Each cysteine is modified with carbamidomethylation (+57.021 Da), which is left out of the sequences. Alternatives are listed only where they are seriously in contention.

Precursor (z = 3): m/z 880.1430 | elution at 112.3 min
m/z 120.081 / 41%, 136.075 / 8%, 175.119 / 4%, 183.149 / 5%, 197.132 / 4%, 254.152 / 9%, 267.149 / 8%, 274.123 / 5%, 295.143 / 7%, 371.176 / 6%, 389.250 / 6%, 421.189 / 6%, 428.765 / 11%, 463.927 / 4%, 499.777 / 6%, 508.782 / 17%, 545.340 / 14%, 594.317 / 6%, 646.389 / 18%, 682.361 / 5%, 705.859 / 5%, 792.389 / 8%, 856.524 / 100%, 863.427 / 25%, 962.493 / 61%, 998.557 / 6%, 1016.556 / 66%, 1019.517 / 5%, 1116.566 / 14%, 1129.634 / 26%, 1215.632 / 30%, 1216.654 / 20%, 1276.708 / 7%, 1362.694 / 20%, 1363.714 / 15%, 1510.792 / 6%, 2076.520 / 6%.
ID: DEISPHLAVPGVFFICPLTGVTLR - 0.99
Elemental formula: C122H192N30O33S | Mass error: +3.1 ppm | Measured neutral mass: 2637.407 Da | Residues whose order the peaks leave open: D1-L7, P10-G11, P17-L18, G20-V21, T22-L23
Ions assigned: y8+ (856.524); y9+ (1016.556); b9+ (962.493); F immonium (120.081); b12+ (1215.632); y10+ (1129.634); b8+ (863.427); b13+ (1362.694); y6+ (646.389); y9++ (508.782); b11+ (1116.566); y5+ (545.340); y8++ (428.765); int. VPG (254.152); b7+ (792.389); int. FF-CO (267.149); int. FF (295.143); y11+ (1276.708); y3+ (389.250); int. FIC (421.189); y9-H2O++ (499.777); int. ICP (371.176); int. IC (274.123); y1+ (175.119)

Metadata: Sample organism: Rattus norvegicus. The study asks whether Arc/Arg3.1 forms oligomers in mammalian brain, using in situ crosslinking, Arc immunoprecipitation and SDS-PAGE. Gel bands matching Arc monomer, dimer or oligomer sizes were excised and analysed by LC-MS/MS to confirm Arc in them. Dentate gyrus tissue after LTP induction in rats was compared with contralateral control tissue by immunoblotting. The proteins were cleaved with trypsin. Acquisition details: instrument Orbitrap Exploris 480, fragmentation HCD.